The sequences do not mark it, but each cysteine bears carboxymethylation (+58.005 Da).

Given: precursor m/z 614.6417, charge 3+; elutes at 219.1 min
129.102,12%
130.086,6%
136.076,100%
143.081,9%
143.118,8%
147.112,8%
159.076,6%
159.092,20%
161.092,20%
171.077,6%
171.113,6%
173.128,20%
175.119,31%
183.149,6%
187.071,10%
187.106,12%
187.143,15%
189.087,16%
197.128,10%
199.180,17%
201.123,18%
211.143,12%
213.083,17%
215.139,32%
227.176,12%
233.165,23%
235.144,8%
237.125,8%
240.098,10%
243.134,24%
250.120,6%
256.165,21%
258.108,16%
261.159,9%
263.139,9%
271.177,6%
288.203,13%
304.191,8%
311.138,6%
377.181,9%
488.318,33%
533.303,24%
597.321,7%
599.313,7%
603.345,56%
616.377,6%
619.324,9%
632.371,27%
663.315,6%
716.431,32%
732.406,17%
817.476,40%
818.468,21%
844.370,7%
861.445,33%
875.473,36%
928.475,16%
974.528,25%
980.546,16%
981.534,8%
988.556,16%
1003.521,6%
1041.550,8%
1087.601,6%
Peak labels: 136.08 = imm(Y); 161.09 = a2; 171.08 = b2-H2O; 175.12 = y1; 189.09 = b2; 258.11 = b3-H2O; 271.18 = y2-NH3; 288.20 = y2; 488.32 = y4; 603.35 = y5; 716.43 = y6; 817.48 = y7; 844.37 = b9-H2O; 980.55 = y8
Best hit: TSSIADEGTYTLDSILR (0.99)
Modified residues: none; Molecular formula: C78H128N20O31; Explained intensity: 37%; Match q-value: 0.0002; Residues whose order the peaks leave open: T1-S2, S3-T9, S14-I15

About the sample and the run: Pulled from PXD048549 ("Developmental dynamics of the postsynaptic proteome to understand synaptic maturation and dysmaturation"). Organisms in this study: Callithrix jacchus and Mus musculus. The protein sample was treated with trypsin for digestion. Instrument = Q Exactive HF-X; fragmentation = HCD.